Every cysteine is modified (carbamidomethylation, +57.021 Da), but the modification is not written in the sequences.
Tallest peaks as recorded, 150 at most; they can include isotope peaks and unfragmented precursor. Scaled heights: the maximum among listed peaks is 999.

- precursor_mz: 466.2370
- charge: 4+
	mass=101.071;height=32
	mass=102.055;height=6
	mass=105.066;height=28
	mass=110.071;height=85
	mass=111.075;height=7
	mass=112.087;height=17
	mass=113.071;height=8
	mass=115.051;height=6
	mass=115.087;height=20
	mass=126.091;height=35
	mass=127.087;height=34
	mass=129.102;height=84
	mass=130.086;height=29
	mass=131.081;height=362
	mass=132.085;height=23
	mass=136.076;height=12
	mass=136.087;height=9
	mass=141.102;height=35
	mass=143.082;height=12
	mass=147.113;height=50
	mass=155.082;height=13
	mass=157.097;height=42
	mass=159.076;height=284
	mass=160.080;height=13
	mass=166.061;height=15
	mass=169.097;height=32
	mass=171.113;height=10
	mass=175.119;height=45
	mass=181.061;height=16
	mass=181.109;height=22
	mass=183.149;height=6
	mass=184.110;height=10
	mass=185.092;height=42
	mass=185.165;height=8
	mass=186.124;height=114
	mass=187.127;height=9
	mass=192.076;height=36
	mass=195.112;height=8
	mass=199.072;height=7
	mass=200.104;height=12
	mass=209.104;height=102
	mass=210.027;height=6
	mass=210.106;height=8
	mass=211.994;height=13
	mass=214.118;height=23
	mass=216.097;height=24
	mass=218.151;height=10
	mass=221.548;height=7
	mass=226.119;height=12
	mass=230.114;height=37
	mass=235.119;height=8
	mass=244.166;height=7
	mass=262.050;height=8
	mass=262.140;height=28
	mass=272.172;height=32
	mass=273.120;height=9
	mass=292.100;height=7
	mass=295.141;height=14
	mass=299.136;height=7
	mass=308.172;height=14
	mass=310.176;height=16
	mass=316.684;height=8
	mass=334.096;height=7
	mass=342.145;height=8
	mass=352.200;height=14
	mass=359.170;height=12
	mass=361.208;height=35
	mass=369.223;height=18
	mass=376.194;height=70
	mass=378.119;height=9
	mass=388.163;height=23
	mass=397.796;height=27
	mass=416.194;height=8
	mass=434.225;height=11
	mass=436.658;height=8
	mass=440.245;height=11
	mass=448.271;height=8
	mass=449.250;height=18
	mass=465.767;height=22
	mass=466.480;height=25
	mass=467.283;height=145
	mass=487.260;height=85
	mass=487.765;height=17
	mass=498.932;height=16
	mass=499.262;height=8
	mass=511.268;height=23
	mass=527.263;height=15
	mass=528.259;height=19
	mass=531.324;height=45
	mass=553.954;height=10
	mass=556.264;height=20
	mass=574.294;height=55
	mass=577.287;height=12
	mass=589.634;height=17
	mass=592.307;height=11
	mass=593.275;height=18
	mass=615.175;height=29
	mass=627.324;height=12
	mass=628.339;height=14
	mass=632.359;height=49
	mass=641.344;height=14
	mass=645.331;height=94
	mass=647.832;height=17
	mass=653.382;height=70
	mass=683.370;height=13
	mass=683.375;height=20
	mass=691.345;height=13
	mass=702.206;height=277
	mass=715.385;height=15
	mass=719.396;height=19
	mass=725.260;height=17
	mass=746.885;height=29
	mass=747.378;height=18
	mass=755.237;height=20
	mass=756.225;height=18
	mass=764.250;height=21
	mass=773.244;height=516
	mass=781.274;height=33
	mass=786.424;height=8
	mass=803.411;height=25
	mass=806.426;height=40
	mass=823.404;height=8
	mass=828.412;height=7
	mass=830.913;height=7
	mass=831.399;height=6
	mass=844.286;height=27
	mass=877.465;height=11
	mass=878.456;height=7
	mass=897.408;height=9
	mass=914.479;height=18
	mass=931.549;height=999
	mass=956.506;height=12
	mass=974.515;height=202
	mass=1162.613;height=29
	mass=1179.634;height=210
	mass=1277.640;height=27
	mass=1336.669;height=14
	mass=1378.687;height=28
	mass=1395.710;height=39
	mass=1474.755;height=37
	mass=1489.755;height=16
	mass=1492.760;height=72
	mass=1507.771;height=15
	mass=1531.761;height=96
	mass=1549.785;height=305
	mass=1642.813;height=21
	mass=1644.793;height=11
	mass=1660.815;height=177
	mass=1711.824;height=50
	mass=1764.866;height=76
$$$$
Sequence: PSQGPTDGSRPEPQRPR (prob. 99%)
Molecular formula: C76H124N28O27; Monoisotopic mass: 1860.9191 Da; Protein: Y-box-binding protein 2 (Ybx2, Q9Z2C8); Species: Mus musculus; Measured neutral mass: 1860.919 Da
Matched peaks: imm Q at 101.071, imm E at 102.055, imm R-NH3 at 112.087, a2 at 157.097, y1 at 175.119, b2 at 185.092, y2 at 272.172, SQG internal at 273.120, b3-H2O at 295.141, y7++ at 440.245, y11++ at 647.832, y5 at 653.382, y13++ at 746.885, y15-NH3++ at 830.913, y10-NH3 at 1162.613, y10 at 1179.634, y11-NH3 at 1277.640, y12-NH3 at 1378.687, y12 at 1395.710, y13-H2O at 1474.755, y13 at 1492.760, y14-H2O at 1531.761, y14 at 1549.785, y15-NH3 at 1660.815, y16 at 1764.866

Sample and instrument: Sample species: Mus musculus. Sample details: material: testis; genotype: wild type; treatment: anti-DNALI1 immunoprecipitation; extract: anti-DNALI1 immunoprecipitate; method: Orbitrap Fusion HCD DDA. Protease used: trypsin. These are deconvoluted peaks, so an ion of higher charge, the precursor included, can appear at its 1+ m/z.